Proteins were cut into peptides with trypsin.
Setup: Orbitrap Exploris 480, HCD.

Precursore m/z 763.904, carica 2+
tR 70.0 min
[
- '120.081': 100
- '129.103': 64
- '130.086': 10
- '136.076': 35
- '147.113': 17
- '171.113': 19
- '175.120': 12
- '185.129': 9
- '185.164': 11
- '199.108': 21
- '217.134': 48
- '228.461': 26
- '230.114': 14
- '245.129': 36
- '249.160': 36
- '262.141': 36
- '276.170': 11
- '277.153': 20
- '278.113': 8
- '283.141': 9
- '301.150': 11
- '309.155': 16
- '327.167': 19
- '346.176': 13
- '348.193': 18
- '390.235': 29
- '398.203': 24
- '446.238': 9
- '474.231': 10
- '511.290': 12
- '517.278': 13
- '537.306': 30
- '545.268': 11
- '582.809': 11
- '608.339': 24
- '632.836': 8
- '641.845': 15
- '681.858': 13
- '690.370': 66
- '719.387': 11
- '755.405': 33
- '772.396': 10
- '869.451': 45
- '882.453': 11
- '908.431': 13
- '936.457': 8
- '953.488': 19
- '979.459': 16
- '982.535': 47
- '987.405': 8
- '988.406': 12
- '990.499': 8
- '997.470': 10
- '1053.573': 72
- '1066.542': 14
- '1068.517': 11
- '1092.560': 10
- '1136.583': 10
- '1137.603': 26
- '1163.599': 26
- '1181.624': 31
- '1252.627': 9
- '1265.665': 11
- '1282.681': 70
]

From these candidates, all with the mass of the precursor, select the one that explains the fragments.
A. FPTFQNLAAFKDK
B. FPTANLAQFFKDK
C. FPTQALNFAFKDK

Best fit: C

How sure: very high
Annotated peaks: imm F 120.08 | y9 1053.57 | y11 1282.68 | y12++ 690.37 | y1-H2O 129.10 | a2 217.13 | y8 982.54 | y7 869.45 | y2 262.14 | b2 245.13 | y6 755.41 | y10 1181.62 | y4 537.31 | y3 390.24 | y10-H2O 1163.60 | internal-PTQA 398.20 | y5 608.34 | internal-PT 199.11 | internal-PTQ 327.17 | internal-PT-CO 171.11 | y1 147.11 | internal-PTQ-H2O 309.16 | y11++ 641.85 | internal-TQ 230.11 | a5 517.28 | b3 346.18 | b12-H2O++ 681.86 | internal-PTQAL 511.29 | b5 545.27 | internal-FK 276.17 | b11 1265.67 | y10-NH3++ 582.81 | internal-TQA 301.15 | y1-NH3 130.09 | b7 772.40 | b4 474.23 | internal-TQA-H2O 283.14 | a4 446.24 | internal-AL 185.13 | y11-H2O++ 632.84 | b9 990.50